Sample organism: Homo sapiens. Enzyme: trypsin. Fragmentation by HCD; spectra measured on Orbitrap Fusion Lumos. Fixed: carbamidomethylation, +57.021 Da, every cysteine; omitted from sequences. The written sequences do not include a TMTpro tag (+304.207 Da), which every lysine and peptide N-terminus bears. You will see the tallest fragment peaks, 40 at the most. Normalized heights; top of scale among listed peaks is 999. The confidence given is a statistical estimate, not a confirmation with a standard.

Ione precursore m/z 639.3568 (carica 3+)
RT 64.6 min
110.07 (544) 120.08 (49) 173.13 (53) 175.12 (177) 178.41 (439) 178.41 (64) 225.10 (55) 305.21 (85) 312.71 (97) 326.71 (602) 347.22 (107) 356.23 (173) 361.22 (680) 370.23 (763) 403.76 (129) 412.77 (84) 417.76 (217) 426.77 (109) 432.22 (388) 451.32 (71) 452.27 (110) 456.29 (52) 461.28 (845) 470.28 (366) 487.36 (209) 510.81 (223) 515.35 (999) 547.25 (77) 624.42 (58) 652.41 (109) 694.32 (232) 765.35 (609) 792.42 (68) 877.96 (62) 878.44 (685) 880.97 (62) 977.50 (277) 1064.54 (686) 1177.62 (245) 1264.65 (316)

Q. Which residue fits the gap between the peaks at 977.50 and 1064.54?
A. It works out to 87.04, which fits serine (S) (residue mass 87.03).

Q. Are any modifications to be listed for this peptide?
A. Nope.

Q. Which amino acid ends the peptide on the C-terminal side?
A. The residue is arginine (R).

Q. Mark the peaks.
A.
mz,ion
110.07,Imm-H
120.08,Imm-F
175.12,y1
225.10,internal-HS
305.21,whole tag
326.71,b3++
361.22,b4-H2O++
370.23,b4++
417.76,b5-H2O++
426.77,b5++
432.22,y3
461.28,b6-H2O++
470.28,b6++
487.36,a2
510.81,b7-H2O++
515.35,b2
547.25,y4
624.42,a3
652.41,b3
694.32,y5
765.35,y6
878.44,y7
977.50,y8
1064.54,y9
1177.62,y10
1264.65,y11

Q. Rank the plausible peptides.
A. PLHSLSVLAFDQER (prob. 99%)

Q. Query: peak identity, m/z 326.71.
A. The peak at m/z 326.71 comes from b3++, that is, the first 3 residues (PLH), charge 2+.